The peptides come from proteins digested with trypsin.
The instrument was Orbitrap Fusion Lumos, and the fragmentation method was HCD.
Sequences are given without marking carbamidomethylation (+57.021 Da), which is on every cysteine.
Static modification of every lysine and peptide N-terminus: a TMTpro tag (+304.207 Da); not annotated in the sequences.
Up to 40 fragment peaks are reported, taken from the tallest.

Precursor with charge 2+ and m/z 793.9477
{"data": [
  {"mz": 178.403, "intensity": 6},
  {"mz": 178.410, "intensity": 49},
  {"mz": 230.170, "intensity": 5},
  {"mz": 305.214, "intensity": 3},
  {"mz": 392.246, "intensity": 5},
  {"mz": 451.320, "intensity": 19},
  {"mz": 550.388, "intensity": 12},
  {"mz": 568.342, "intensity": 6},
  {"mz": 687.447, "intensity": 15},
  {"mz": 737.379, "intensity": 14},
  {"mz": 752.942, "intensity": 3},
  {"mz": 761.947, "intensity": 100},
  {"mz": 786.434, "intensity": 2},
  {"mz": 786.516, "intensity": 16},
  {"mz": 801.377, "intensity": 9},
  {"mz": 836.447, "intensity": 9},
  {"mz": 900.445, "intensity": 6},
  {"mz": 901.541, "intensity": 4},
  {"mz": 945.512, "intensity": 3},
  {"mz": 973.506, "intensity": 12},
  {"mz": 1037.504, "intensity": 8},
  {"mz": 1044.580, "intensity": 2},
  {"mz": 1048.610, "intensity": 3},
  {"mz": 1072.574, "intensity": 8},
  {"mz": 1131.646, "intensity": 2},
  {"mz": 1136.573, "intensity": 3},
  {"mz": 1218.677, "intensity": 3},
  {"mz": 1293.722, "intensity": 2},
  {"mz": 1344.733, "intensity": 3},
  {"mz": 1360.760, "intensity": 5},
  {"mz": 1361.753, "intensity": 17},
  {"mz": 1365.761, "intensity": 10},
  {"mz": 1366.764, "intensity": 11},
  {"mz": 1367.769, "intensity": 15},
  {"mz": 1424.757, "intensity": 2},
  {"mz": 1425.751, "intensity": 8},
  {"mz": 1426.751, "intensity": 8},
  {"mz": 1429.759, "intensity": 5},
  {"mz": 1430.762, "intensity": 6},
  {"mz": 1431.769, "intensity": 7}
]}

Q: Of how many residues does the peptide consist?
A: Residue count: 8.

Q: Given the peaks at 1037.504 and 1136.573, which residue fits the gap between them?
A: For a gap of 99.069, the match is valine (V), with residue mass 99.068.

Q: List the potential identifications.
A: SM(ox)FDVHVK
Reliability: 99%

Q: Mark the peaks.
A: 305.214: cleaved tag; 392.246: b1; 451.320: y1; 550.388: y2; 687.447: y3; 737.379: b4-CH4SO; 761.947: p-CH4SO++; 786.516: y4; 801.377: b4; 836.447: b5-CH4SO; 900.445: b5; 901.541: y5; 973.506: b6-CH4SO; 1037.504: b6; 1048.610: y6; 1072.574: b7-CH4SO; 1131.646: y7-CH4SO; 1136.573: b7